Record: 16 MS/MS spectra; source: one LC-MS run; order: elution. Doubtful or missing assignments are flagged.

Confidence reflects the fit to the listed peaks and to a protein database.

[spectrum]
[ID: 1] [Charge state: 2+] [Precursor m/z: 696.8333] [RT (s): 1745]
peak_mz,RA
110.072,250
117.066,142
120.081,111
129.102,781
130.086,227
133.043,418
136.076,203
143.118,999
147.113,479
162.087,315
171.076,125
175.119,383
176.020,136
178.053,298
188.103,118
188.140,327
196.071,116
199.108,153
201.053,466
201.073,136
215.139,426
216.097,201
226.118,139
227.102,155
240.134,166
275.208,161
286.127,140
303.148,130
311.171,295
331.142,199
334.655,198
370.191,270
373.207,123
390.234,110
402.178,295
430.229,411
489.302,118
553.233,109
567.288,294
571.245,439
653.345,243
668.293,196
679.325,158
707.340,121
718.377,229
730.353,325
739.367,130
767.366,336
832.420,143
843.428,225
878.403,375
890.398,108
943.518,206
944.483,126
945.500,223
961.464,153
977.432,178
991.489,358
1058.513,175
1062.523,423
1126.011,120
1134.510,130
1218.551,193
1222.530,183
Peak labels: y1 +K 147.113 | y2 +K 275.208 | y3 +D 390.234 | y4 +V 489.302 | y7 +GGD 718.377 | y8 +C(+57.02) 878.403 | y9 +L 991.489 | y10 +A 1062.523 | b2 +(+57.02)-LC(+57.02) 331.142 | b3 +A 402.178 | y1-H2O 129.102 | y1-NH3 130.086 | y3-NH3 373.207 | a1 143.118 | a2 303.148 | imm C(cam) 133.043
Top hit: (+57.02)-LC(+57.02)ALC(+57.02)GGDVDKK
Chance of being right: 85%
Close rivals: nothing close
Theoretical neutral mass: 1391.6537 Da
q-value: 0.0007

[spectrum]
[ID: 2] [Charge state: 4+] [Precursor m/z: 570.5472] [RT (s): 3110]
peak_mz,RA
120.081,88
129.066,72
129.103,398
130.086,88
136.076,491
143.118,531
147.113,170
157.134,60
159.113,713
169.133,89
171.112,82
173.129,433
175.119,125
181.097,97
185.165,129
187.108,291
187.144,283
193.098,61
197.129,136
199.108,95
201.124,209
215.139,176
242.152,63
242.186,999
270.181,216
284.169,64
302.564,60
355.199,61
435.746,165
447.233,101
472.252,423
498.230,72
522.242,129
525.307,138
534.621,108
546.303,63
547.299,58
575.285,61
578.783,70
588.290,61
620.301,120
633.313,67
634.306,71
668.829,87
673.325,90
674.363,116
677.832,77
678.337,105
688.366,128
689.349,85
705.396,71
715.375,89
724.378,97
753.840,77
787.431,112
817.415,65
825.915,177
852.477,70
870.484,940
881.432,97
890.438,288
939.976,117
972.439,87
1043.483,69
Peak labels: y1 +K 147.113 | y5 472.252 | y7 +KD 715.375 | y11++ 633.313 | y15++ 825.915 | y16++ +E 890.438 | y17++ +V 939.976 | b2 +SV 187.108 | y1-H2O 129.103 | y1-NH3 130.086 | y16-H2O++ 881.432 | a2 159.113
Top hit: SVITVEGNTLH(+57.02)EVQKDPNGGK
Chance of being right: 25%
Close rivals: SVITVEGNTLHE(+57.02)VQKDPNGGK, 10%

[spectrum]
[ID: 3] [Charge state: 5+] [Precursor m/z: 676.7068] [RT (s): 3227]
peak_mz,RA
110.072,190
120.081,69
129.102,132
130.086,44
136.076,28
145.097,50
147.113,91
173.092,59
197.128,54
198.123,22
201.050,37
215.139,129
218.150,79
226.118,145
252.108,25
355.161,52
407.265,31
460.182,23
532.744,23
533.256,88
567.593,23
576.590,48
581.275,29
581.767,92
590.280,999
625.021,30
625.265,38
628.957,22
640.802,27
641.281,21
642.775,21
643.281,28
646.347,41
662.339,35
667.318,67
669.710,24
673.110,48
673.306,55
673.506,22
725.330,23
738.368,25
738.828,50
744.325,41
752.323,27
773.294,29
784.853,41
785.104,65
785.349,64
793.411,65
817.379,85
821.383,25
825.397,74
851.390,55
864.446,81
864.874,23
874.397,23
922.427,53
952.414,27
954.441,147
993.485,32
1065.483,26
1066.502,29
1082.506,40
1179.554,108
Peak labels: y1 +K 147.113 | y2 +A 218.150 | y5 +GEE 533.256 | y6 +L 646.347 | y7 +F 793.411 | y8 +A 864.446 | y9 +E 993.485 | y14++ 817.379 | y15++ +N 874.397 | y16+++ +H 628.957 | y1-H2O 129.102 | y1-NH3 130.086 | b7-H2O 821.383 | b12-H2O++ 738.828 | b14-NH3++ 864.874 | a2 215.139 | imm H 110.072 | imm F 120.081 | imm Y 136.076
Top hit: ELSDKEHFQNEHHNPQYDHEAFLGEEAK isolated at M+1
Chance of being right: 85%
Close rivals: nothing close
Theoretical neutral mass: 3377.4974 Da
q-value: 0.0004

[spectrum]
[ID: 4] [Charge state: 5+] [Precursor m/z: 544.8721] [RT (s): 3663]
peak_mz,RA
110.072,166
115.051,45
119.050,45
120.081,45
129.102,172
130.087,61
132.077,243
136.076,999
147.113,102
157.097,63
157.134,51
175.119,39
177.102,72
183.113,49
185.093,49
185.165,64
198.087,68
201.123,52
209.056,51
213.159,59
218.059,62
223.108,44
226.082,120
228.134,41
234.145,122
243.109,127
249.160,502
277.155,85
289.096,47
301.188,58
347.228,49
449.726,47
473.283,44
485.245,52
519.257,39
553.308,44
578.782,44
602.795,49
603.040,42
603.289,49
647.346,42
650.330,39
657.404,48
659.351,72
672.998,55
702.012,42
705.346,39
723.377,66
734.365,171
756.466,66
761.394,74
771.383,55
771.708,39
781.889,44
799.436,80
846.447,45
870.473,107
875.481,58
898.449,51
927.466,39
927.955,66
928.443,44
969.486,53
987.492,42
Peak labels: y1 +K 147.113 | y2 +S 234.145 | y3 +L 347.228 | y5 +YH 647.346 | y6 +N 761.394 | y7 +H 898.449 | y7++ 449.726 | y8 +A 969.486 | y8++ 485.245 | y13++ 781.889 | y15++ +YK 927.466 | y16+++ +Y 672.998 | y17+++ +S 702.012 | y18+++ +P 734.365 | b2 +YI 277.155 | b4 +NQ 519.257 | y1-H2O 129.102 | y1-NH3 130.087 | a2 249.160 | internal PS-CO 157.097 | internal LS-H2O 183.113 | internal PS 185.093 | internal LS 201.123 | internal IN 228.134 | internal NQ 243.109 | imm H 110.072 | imm Y 136.076
Top hit: YINQPSYYKDHVEIAHNYHLSK isolated at M+1
Chance of being right: 99%
Close rivals: nothing close
Theoretical neutral mass: 2718.3190 Da
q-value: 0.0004

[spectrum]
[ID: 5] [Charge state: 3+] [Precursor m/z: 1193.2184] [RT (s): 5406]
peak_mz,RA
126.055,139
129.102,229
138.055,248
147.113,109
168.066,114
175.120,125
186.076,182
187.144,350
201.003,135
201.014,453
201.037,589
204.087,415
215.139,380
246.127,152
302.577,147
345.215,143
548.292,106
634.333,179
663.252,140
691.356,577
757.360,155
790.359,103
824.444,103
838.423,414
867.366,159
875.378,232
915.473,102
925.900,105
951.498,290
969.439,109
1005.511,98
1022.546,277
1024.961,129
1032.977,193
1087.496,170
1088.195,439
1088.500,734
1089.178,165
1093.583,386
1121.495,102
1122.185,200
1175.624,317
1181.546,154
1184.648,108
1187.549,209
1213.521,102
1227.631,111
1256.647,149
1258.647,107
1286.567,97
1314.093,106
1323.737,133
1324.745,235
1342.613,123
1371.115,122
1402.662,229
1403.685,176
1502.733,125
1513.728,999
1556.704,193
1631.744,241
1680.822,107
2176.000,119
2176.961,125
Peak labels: y1 +R 175.120 | y6 634.333 | y7 +G 691.356 | y8 +F 838.423 | y9 +L 951.498 | y10 +A 1022.546 | y11 +A 1093.583 | y12 +Y 1256.647 | y14 +PC(+57.02) 1513.728 | y14++ 757.360 | y19 2176.000 | y19++ 1088.500 | y23++ 1342.613 | y29++ 1631.744 | b2 +TL 215.139 | b13 1402.662 | b18++ 1032.977 | b23++ 1314.093 | y10-NH3 1005.511 | a2 187.144 | prec-NH3+++ 1187.549
Top hit: TLTPGSHAEHE(+57.02)GKPYC(+57.02)NQPC(+57.02)YAALFGPTGFGR
Chance of being right: 20%
Close rivals: TLTPGSHAEH(+57.02)EGKPYC(+57.02)NQPC(+57.02)YAALFGPTGFGR, 10%; TLTPGSHAEHEGK(+57.02)PYC(+57.02)NQPC(+57.02)YAALFGPTGFGR, 5%

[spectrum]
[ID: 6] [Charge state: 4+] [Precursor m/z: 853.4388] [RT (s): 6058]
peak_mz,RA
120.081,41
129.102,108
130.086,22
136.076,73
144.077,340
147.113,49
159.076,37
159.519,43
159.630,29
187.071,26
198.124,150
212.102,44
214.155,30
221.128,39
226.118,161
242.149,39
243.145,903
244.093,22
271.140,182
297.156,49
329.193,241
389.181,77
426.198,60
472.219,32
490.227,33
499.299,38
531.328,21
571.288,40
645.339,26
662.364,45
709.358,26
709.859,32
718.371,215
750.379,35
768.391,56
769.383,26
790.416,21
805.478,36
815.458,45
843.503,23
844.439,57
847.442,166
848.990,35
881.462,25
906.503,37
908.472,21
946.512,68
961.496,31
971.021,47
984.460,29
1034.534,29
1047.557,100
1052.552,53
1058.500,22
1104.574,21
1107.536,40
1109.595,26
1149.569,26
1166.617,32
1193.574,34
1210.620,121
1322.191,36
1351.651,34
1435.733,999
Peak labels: y1 +K 147.113 | y5 531.328 | y8 +AQL 843.503 | y15++ 805.478 | y16++ +S 848.990 | y17++ +D 906.503 | y18++ +E 971.021 | y19++ +Y 1052.552 | y21++ +DL 1166.617 | y24++ +PN(+0.98)V 1322.191 | b3 +PAQ 297.156 | b8 768.391 | y1-H2O 129.102 | y1-NH3 130.086 | b8-H2O 750.379 | b9-H2O 847.442 | imm Y 136.076
Top hit: PAQVGDSLPN(+0.98)VDLYEDSPTNKVNLAQLAANKK
Chance of being right: 75%
Close rivals: PAQVGDSLPNVDLYEDSPTNKVNLAQLAANKK isolated at M+1, 15%

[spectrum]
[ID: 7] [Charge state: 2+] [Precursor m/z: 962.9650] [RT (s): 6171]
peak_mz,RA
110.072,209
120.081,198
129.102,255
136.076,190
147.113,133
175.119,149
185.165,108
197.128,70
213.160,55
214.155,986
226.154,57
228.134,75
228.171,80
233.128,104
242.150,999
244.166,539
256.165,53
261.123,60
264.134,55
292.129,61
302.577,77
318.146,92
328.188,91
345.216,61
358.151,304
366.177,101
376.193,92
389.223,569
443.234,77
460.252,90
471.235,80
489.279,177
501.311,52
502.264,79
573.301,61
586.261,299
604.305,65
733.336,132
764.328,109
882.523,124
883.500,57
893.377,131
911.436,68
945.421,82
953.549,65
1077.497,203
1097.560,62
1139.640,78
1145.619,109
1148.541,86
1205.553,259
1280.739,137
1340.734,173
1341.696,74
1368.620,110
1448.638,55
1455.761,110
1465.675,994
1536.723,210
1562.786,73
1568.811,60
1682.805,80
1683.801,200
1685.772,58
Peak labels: y1 +R 175.119 | y3 +SN 376.193 | y4 +I 489.279 | y5 +D 604.305 | y6 +C(+57.02) 764.328 | y7 +E 893.377 | y9 +IA 1077.497 | y10 +A 1148.541 | y11 +G 1205.553 | y12 +Y 1368.620 | y13 +P 1465.675 | y13++ 733.336 | y14 +A 1536.723 | y15 +F 1683.801 | b2 +(+57.02)-AL 242.150 | b3 +F 389.223 | b4 +A 460.252 | y13-NH3 1448.638 | a2 214.155 | internal PY-CO 233.128 | internal AIA 256.165 | internal PY 261.123 | internal YGA 292.129 | internal PYG 318.146 | internal PYGAI 502.264 | internal PYGAIA 573.301 | imm F 120.081 | imm Y 136.076
Top hit: (+57.02)-ALFAPYGAIAEC(+57.02)DISNR
Chance of being right: 70%
Close rivals: nothing close

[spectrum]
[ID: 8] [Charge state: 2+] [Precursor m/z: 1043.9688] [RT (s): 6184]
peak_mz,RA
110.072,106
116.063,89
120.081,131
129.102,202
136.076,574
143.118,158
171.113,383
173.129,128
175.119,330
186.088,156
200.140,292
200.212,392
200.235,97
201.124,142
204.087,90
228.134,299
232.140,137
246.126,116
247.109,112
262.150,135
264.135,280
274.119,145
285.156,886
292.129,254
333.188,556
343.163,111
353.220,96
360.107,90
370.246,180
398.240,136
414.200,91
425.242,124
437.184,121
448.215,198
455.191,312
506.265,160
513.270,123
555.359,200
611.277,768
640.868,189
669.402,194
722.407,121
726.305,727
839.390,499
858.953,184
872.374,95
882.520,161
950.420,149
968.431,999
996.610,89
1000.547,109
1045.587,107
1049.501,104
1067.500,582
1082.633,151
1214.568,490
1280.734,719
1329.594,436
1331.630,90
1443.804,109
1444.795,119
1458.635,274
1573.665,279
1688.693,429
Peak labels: y1 +R 175.119 | y2 +S 262.150 | y3 +A 333.188 | y4 +D 448.215 | y5 +Y 611.277 | y6 +D 726.305 | y7 +I 839.390 | y8 +E 968.431 | y9 +V 1067.500 | y10 +F 1214.568 | y11 +D 1329.594 | y12 +E 1458.635 | y13 +D 1573.665 | y14 +D 1688.693 | b2 +VA 171.113 | b3 +N 285.156 | b4 +L 398.240 | b5 +D 513.270 | y8-H2O 950.420 | a2 143.118 | a4 370.246 | internal AN 186.088 | internal NL-CO 200.140 | internal NL 228.134 | internal NLD 343.163 | internal DDE 360.107 | internal ANLD 414.200 | imm F 120.081 | imm Y 136.076
Top hit: VANLDDEDFVEIDYDASR isolated at M+1
Chance of being right: 99%
Close rivals: nothing close
Theoretical neutral mass: 2084.9175 Da
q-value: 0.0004

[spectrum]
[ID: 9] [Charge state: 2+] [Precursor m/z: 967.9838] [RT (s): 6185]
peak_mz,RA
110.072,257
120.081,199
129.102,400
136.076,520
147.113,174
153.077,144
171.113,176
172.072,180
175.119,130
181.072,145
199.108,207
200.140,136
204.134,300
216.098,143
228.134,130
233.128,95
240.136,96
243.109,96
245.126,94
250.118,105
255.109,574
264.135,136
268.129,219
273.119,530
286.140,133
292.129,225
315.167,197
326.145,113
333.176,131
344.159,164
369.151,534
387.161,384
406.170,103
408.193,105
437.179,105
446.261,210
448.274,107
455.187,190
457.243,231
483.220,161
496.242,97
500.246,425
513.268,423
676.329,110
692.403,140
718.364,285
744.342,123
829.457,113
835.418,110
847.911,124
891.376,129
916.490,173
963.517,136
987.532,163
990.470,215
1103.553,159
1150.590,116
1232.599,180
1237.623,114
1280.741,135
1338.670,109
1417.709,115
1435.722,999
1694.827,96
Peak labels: y1 +K 147.113 | y2 +G 204.134 | y3 +E 333.176 | y4 +L 446.261 | y6 +FV 692.403 | y7 +H 829.457 | y8 +S 916.490 | y9 +A 987.532 | y10 +Y 1150.590 | y11 +S 1237.623 | y12 +T 1338.670 | y13 +P 1435.722 | y13++ 718.364 | b2 +(+43.01)-AG 172.072 | b3 +T 273.119 | b4 +N 387.161 | b5 +L 500.246 | y1-H2O 129.102 | y3-H2O 315.167 | y13-H2O 1417.709 | b3-H2O 255.109 | b4-H2O 369.151 | b5-NH3 483.220 | a3 245.126 | internal PT-CO 171.113 | internal PT 199.108 | internal NL-CO 200.140 | internal TN 216.098 | internal NL 228.134 | internal PTS-H2O 268.129 | internal PTS 286.140 | imm H 110.072 | imm F 120.081 | imm Y 136.076
Top hit: (+43.01)-AGTNLPTSYASHFVLEGK
Chance of being right: 90%
Close rivals: nothing close
Theoretical neutral mass: 1933.9534 Da
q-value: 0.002

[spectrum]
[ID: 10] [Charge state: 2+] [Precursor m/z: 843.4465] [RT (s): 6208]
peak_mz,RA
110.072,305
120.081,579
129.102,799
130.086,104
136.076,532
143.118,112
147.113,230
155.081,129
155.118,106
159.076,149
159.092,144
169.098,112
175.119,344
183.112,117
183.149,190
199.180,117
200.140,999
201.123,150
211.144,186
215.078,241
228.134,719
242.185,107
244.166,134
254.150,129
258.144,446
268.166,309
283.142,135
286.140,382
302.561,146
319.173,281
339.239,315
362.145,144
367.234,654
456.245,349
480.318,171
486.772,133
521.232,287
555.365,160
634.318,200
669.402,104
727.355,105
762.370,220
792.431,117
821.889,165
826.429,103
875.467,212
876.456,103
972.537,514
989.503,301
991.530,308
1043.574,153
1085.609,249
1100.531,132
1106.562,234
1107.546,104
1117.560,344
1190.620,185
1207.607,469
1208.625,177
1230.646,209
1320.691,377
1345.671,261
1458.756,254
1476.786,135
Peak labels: y1 +R 175.119 | y3 +SG 319.173 | y5 +SD 521.232 | y6 +I 634.318 | y7 +Q 762.370 | y8 +L 875.467 | y9 +N 989.503 | y10 +Q 1117.560 | y11 +I 1230.646 | y12 +D 1345.671 | y13 +L 1458.756 | b2 +(+57.02)-GI 228.134 | b4 +LD 456.245 | y10-NH3 1100.531 | a2 200.140
Top hit: (+57.02)-GILDIQNLQISDSGR
Chance of being right: 70%
Close rivals: nothing close

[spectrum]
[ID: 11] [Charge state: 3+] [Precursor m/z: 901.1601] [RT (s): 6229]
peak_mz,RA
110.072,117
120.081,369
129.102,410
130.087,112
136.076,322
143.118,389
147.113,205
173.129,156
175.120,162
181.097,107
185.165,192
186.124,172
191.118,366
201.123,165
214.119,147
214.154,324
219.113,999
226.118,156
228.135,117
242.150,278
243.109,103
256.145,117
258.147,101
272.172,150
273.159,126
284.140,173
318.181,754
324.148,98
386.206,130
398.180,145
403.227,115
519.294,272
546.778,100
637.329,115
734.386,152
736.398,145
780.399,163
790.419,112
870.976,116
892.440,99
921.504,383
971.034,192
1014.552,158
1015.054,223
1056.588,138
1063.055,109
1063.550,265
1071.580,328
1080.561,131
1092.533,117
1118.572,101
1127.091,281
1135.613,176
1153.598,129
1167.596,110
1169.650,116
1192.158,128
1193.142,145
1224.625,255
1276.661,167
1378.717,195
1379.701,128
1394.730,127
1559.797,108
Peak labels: y1 +K 147.113 | y3 +QQ 403.227 | y9 1056.588 | y10 +L 1169.650 | y15++ 870.976 | y16++ +T 921.504 | y17++ +V 971.034 | y18++ +S 1014.552 | y19++ +N 1071.580 | y20++ +Q 1135.613 | y21++ +I 1192.158 | b2 +AF 219.113 | b3 +V 318.181 | y1-H2O 129.102 | y1-NH3 130.087 | y2-NH3 258.147 | y3-NH3 386.206 | y19-NH3++ 1063.055 | y20-NH3++ 1127.091 | a2 191.118 | internal VT-CO 173.129 | internal VT 201.123 | internal IQ-CO 214.154 | internal IQ 242.150 | internal QN 243.109 | imm F 120.081 | y18++ M+1 1015.054 | y19-NH3++ M+1 1063.550
Top hit: AFVIQNSVTTEEIVLRPTLADQQK isolated at M+1
Chance of being right: 99%
Close rivals: nothing close
Theoretical neutral mass: 2699.4494 Da
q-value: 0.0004

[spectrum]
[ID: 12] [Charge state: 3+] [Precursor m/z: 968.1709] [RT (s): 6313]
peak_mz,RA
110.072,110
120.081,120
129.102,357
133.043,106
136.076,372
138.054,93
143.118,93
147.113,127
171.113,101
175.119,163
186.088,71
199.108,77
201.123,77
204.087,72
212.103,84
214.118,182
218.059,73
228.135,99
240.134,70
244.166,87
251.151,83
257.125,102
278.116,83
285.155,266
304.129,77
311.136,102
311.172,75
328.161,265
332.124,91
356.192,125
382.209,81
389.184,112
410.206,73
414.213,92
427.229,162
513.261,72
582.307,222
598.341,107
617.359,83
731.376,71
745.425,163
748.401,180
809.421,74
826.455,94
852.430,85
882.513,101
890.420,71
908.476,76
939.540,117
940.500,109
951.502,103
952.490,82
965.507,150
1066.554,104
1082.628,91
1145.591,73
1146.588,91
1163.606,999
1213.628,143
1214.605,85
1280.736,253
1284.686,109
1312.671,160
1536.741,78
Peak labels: y1 +K 147.113 | y6 617.359 | y8 +GA 745.425 | y9 +Y 908.476 | y10 +G 965.507 | y11 +T 1066.554 | y12 +P 1163.606 | y12++ 582.307 | y16 1536.741 | b2 +VN 214.118 | b3 +A 285.155 | b4 +A 356.192 | b5 +A 427.229 | y1-H2O 129.102 | y2-NH3 201.123 | y12-H2O 1145.591 | y12-NH3 1146.588 | b5-NH3 410.206 | internal LG-CO 143.118 | internal LG 171.113 | internal NA 186.088 | internal PT 199.108 | internal GC(+57.02) 218.059 | internal LN 228.135 | internal AAP 240.134 | internal NAA 257.125 | internal AAAP 311.172 | internal NAAA 328.161 | imm C(cam) 133.043 | imm Y 136.076
Top hit: VNAAAPLDKVC(+57.02)LLGC(+57.02)GVPTGYGAALNTAK isolated at M+1
Chance of being right: 90%
Close rivals: nothing close
Theoretical neutral mass: 2900.4888 Da
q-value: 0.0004

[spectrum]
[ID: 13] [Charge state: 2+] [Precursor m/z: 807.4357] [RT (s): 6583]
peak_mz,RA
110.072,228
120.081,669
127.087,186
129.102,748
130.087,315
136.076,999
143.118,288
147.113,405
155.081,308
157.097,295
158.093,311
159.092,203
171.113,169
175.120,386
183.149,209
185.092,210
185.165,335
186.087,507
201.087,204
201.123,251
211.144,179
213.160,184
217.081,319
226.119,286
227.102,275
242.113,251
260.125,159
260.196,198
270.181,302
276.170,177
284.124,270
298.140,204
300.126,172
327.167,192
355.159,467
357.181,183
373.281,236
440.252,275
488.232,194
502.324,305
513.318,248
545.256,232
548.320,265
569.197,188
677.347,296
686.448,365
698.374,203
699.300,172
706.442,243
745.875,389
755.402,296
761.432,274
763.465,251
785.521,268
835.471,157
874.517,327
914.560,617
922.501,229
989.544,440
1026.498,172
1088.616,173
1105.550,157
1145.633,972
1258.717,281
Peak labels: y1 +R 175.120 | y5 513.318 | y7 +TF 761.432 | y8 +I 874.517 | y9 +D 989.544 | y10 +V 1088.616 | y11 +G 1145.633 | y12 +I 1258.717 | b2 +GP 155.081 | b3 +E 284.124 | b4 +A 355.159 | y1-NH3 158.093 | a2 127.087 | a4 327.167 | internal PGA 226.119 | internal IGV 270.181 | internal PEA 298.140 | imm F 120.081
Top hit: GPEAIGVDITFPGALR isolated at M+1
Chance of being right: 90%
Close rivals: nothing close
Theoretical neutral mass: 1611.8621 Da
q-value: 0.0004

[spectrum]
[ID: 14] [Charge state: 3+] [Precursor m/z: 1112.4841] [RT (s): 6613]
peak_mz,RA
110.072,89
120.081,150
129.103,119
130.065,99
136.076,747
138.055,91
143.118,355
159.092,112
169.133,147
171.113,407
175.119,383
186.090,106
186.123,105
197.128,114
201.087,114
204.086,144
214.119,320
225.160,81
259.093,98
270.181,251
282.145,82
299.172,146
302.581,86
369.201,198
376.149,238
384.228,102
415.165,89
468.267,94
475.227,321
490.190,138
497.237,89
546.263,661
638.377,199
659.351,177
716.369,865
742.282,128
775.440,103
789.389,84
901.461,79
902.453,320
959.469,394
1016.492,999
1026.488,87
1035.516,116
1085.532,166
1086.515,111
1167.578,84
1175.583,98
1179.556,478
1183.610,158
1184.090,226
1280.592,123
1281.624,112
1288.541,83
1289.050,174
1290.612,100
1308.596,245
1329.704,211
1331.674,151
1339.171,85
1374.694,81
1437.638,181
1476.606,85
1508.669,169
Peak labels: y1 +R 175.119 | y4 +GNE 475.227 | y5 +A 546.263 | y6 +I 659.351 | y7 +G 716.369 | y8 +W 902.453 | y9 +G 959.469 | y10 +G 1016.492 | y11 +Y 1179.556 | y12 +E 1308.596 | y13 +E 1437.638 | y14 +A 1508.669 | y22++ 1288.541 | b2 +GI 171.113 | b3 +V 270.181 | b4 +N 384.228 | a2 143.118 | internal VN-CO 186.123 | internal AE 201.087 | internal VN 214.119 | internal EE 259.093 | internal GIAG 299.172 | internal PYD 376.149 | internal NPYD 490.190 | internal PHNYDD 742.282 | imm H 110.072 | imm Y 136.076 | imm W 159.092 | y22++ M+1 1289.050
Top hit: GIVNPYDPHNYDDYYAEEYGGWGIAGNER isolated at M+1
Chance of being right: 95%
Close rivals: nothing close
Theoretical neutral mass: 3333.4275 Da
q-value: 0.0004

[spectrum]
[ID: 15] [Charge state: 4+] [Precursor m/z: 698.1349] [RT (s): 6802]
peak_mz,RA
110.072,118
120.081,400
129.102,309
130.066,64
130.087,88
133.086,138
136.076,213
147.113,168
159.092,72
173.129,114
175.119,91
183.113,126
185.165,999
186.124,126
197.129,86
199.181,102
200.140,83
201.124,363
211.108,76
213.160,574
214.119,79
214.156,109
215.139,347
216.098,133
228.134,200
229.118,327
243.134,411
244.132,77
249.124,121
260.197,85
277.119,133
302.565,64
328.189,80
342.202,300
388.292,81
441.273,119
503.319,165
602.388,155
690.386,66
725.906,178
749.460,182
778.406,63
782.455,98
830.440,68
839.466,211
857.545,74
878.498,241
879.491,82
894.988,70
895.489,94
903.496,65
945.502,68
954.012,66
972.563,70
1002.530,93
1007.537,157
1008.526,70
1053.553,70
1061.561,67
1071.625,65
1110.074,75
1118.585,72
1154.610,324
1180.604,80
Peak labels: y1 +K 147.113 | y2 +L 260.197 | y3 +K 388.292 | y4 +D 503.319 | y5 +V 602.388 | y8 +QEI 972.563 | y11++ +NH(+57.02)V 690.386 | y12++ +A 725.906 | y13++ +L 782.455 | y14++ +N 839.466 | y15++ +Q 903.496 | y16++ +T 954.012 | y18++ +TN 1061.561 | y19++ +N 1118.585 | b2 +IV 213.160 | b3 +E 342.202 | b4 +V 441.273 | y1-H2O 129.102 | y1-NH3 130.087 | y15-NH3++ 894.988 | y16-NH3++ 945.502 | y17-NH3++ 1002.530 | y19-NH3++ 1110.074 | a2 185.165 | internal LN-CO 200.140 | internal VE-CO 201.124 | internal VE-H2O 211.108 | internal EI-CO 215.139 | internal NT 216.098 | internal LN 228.134 | internal VE 229.118 | internal EI 243.134 | internal DK 244.132 | internal VEV 328.189 | imm H 110.072 | y15-NH3++ M+1 895.489
Top hit: IVEVLNTNTQNLANH(+57.02)VQEIVDKLK
Chance of being right: 70%
Close rivals: nothing close

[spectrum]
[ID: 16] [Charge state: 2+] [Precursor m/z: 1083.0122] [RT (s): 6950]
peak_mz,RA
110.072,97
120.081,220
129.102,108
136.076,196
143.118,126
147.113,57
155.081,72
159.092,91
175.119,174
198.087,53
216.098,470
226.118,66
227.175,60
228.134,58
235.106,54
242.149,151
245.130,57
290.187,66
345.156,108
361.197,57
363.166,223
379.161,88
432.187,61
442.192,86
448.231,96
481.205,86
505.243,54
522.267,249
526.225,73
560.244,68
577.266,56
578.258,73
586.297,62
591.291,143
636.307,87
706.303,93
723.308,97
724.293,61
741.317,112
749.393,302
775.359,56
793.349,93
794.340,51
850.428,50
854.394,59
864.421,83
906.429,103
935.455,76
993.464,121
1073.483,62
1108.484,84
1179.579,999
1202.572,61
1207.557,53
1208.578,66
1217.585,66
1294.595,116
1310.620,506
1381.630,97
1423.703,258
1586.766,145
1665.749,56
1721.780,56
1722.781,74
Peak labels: y1 +R 175.119 | y4 +PSY 522.267 | y5 +N 636.307 | y6 +L 749.393 | y7 +D 864.421 | y8 +A 935.455 | y10 +PF 1179.579 | y11 +M 1310.620 | y12 +I 1423.703 | y13 +Y 1586.766 | b2 +SQ 216.098 | b3 +F 363.166 | b5 +SQ 578.258 | b6 +Y 741.317 | y4-NH3 505.243 | b2-H2O 198.087 | b3-H2O 345.156 | b4-H2O 432.187 | b5-H2O 560.244 | b6-H2O 723.308 | b6-NH3 724.293 | b15-NH3 1722.781 | internal LN 228.134 | internal FS 235.106 | internal IM 245.130 | internal SQY 379.161 | imm F 120.081 | imm Y 136.076
Top hit: SQFSQYIMPFADLNPSYR isolated at M+1
Chance of being right: 99%
Close rivals: nothing close
Theoretical neutral mass: 2163.0095 Da
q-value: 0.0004

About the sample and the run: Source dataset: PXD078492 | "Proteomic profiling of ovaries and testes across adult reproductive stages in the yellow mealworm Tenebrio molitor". The sample under study is from Tenebrio molitor. Experimental condition: material: ovary; time: 1 days post-eclosion. The digestion used trypsin. Fragment spectra were generated by HCD and measured on Q Exactive HF.